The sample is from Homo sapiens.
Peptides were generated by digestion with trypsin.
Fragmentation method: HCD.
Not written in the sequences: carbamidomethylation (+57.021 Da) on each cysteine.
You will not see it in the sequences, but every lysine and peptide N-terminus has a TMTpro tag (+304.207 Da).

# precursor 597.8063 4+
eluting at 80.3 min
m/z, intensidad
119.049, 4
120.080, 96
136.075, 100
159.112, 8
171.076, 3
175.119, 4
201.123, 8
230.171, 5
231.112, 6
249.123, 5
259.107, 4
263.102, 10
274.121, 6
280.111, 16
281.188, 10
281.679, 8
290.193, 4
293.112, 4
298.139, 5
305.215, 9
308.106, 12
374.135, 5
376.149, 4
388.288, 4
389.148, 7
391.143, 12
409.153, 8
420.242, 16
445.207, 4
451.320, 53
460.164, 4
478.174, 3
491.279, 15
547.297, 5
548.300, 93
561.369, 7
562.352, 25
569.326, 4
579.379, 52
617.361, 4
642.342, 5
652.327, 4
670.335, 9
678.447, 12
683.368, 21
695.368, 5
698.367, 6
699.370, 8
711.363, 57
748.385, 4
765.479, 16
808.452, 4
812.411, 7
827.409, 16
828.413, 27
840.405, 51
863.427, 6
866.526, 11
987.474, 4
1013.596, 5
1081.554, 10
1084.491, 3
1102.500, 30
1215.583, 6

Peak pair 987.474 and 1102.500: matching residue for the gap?
They sit 115.026 apart, and that matches aspartate (D) (residue mass 115.027).

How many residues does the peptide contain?
Its length is 15 residues.

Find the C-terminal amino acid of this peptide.
It is lysine (K).

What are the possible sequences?
DAGYEFDICFTSVQK (confident, 99%)

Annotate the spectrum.
F immonium (120.080); Y immonium (136.075); internal FT-H2O (231.112); internal FT (249.123); internal FD (263.102); internal IC (274.121); internal CF-CO (280.111); y2-NH3²⁺ (281.679); y2²⁺ (290.193); internal YE (293.112); whole tag (305.215); internal CF (308.106); internal DIC (389.148); internal CFT-H2O (391.143); internal CFT (409.153); b1 (420.242); y1 (451.320); b2 (491.279); b3 (548.300); y2-H2O (561.369); y2-NH3 (562.352); y2 (579.379); y3 (678.447); a4 (683.368); b4 (711.363); y4 (765.479); a5 (812.411); b5 (840.405); y5 (866.526); b6 (987.474); y6 (1013.596); b7-H2O (1084.491); b7 (1102.500); b8 (1215.583)

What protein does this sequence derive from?
Phosphoglycerate mutase 1 (PGAM1, P18669), residues 47 to 61.

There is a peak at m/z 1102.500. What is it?
The peak at m/z 1102.500 is b7: the first 7 residues (DAGYEFD), charge 1+.